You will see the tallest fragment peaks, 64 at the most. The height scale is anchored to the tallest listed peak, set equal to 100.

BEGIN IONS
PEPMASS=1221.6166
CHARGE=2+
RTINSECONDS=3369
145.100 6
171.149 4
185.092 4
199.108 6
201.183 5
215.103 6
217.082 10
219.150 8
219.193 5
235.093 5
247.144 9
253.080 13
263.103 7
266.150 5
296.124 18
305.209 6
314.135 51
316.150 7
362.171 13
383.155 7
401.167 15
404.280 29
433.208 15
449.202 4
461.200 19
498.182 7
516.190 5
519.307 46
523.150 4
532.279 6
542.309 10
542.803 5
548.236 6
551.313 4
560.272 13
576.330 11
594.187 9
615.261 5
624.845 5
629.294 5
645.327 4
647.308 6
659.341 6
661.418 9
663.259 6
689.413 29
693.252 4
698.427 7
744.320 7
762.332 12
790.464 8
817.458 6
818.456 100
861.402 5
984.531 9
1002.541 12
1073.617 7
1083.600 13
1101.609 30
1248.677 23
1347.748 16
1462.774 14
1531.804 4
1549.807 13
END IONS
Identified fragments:
235.093 → y(2)
404.280 → b(1)
519.307 → b(2)
576.330 → b(3)
689.413 → b(4)
818.456 → b(5)
1002.541 → b(7)
1101.609 → b(8)
1248.677 → b(9)
1347.748 → b(10)
1462.774 → b(11)
1549.807 → b(12)
217.082 → y(2)-H2O
316.150 → y(3)-H2O
984.531 → b(7)-H2O
1083.600 → b(8)-H2O
1531.804 → b(12)-H2O
661.418 → a(4)
790.464 → a(5)
1073.617 → a(8)
185.092 → int(PS)
199.108 → int(PT)
215.103 → int(VD)
219.150 → int(VF-CO)
247.144 → int(VF)
263.103 → int(DF)
296.124 → int(EPS-H2O)
314.135 → int(EPS)
362.171 → int(FVD)
401.167 → int(DSPT)
449.202 → int(FVDS)
461.200 → int(PTDF)
560.272 → int(PTDFV)
645.327 → int(PSVFVD)
659.341 → int(PTDFVV)
Top hit: (itraq8)-VDGLEPSVFVDSPTDFVVDT (99%)
Monoisotopic mass: 2441.2157 Da
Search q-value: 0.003
Source protein: Putative filamin-A isoform X3 (C7M84_021887, A0A423U897)
Measured neutral mass: 2441.219 Da
Order not shown by the fragments: P6-S7, P13-V18, D19-T20

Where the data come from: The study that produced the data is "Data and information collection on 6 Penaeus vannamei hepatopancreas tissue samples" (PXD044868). Sample origin: Penaeus vannamei. Conditions of this sample: material: hepatopancreas; treatment: white spot syndrome virus infection; time: 12 h post infection. Protease for the digest: trypsin. Note that the instrument was Q Exactive HF.